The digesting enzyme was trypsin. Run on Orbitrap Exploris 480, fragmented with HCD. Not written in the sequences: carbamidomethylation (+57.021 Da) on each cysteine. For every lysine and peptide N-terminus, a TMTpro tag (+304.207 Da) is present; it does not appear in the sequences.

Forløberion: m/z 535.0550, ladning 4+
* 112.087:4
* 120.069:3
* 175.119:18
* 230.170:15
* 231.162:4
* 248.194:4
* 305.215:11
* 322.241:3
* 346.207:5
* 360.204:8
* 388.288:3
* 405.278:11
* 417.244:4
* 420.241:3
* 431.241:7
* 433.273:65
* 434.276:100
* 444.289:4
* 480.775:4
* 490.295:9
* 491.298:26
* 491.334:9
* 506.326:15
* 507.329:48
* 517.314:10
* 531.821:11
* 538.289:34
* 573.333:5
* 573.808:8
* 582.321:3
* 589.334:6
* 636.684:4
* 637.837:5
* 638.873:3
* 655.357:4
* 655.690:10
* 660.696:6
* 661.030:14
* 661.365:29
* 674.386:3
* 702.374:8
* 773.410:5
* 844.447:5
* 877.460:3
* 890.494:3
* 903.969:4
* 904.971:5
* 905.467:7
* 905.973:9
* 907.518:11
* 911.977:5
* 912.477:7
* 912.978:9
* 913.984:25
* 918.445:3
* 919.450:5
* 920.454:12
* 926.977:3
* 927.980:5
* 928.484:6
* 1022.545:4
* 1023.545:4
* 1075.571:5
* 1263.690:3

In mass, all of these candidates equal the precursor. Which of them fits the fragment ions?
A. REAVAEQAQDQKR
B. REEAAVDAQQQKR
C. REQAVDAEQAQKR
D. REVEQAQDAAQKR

B, which is REEAAVDAQQQKR. b and y ion matches: 4 for A, 13 for B, 2 for C and 2 for D.

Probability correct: 0.99
Interpreted peaks: 175.119 y1 +R, 531.821 y6 2+, 589.334 y7 2+ +D, 638.873 y8 2+ +V, 674.386 y9 2+ +A, 231.162 b1 2+ +R, 360.204 b3 2+ +EE, 431.241 b5 2+ +AA, 480.775 b6 2+ +V, 1075.571 b7 +D, 538.289 b7 2+, 573.808 b8 2+ +A, 637.837 b9 2+ +Q, 573.333 b2-NH3, 702.374 b3-NH3, 773.410 b4-NH3, 844.447 b5-NH3, 112.087 immonium R-NH3, 305.215 tag ion